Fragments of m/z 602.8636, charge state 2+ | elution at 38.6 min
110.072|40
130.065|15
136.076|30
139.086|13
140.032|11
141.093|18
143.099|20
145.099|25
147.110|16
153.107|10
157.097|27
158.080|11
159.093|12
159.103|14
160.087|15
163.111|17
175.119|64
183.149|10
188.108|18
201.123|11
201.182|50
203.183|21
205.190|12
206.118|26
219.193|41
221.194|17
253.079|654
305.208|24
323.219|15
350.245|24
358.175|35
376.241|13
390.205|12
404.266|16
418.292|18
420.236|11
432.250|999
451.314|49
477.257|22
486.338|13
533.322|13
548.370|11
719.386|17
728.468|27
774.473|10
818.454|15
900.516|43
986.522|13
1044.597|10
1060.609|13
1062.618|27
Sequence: (itraq8)-GDIEVLVR
Posterior probability: 90%
Alternatives: none close
Modifications: an iTRAQ 8-plex tag on the N-terminus
Molecular formula: C46[13C]7H93N14[15N]O16
Monoisotopic mass: 1203.7130 Da
Explained intensity: 6%
Bonds covered: 4 of 7
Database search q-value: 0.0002
From protein: Lectin (C7M84_022625, A0A423U675)
Position in protein: 336-343
Organism: Penaeus vannamei
Measured neutral mass: 1203.713 Da
Fragment annotation:
m/z 175.12: y1+
m/z 477.26: b2+
m/z 486.34: y4+
m/z 719.39: b4+
m/z 728.47: y6+
m/z 818.45: b5+

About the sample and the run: Material from Penaeus vannamei was analysed. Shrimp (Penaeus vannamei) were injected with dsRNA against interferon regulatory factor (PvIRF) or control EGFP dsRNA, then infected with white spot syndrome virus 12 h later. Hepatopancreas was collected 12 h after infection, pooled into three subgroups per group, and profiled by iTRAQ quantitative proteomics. Recorded for this sample: material: hepatopancreas; treatment: white spot syndrome virus infection; time: 12 h post infection. The proteins underwent trypsin digestion. Data were collected on Q Exactive HF.